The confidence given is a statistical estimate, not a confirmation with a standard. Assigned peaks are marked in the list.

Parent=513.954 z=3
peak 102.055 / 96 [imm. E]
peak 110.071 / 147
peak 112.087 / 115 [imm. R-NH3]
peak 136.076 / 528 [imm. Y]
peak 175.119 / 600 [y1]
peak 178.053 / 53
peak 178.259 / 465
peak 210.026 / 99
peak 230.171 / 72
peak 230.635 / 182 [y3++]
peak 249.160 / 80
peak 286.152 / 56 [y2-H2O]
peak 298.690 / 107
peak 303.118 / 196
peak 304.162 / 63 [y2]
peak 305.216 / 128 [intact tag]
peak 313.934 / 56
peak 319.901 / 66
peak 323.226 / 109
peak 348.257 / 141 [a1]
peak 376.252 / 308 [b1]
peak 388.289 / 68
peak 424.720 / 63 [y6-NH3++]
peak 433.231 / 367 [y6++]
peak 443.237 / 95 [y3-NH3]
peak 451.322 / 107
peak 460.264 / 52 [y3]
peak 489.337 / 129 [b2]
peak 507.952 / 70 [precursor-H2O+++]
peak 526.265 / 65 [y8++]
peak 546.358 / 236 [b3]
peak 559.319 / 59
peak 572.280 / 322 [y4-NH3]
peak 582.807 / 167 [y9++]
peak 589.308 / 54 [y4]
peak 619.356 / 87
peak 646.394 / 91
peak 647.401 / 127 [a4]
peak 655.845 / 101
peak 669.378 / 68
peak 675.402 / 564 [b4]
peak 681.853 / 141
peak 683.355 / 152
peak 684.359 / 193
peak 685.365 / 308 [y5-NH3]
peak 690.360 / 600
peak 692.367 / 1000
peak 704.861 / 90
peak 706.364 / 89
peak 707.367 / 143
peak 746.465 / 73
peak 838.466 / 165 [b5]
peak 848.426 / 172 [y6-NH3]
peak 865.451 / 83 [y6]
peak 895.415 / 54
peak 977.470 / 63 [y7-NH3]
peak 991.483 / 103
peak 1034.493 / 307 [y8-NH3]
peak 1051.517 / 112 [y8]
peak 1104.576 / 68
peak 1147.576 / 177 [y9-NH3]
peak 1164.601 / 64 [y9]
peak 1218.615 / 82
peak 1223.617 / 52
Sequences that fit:
1) (tmtpro)-ALGEYLERER	0.99
Matched intensity: 55%
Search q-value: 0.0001
Species: Mus musculus
Neutral mass: 1538.840 Da

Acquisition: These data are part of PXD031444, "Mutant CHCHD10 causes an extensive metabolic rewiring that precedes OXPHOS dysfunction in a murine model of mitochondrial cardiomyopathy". Material from Mus musculus was analysed. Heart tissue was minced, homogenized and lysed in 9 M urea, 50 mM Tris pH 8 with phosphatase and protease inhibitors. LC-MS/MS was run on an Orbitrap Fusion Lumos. Proteolysis: trypsin. Acquisition details: instrument Orbitrap Fusion Lumos, fragmentation HCD.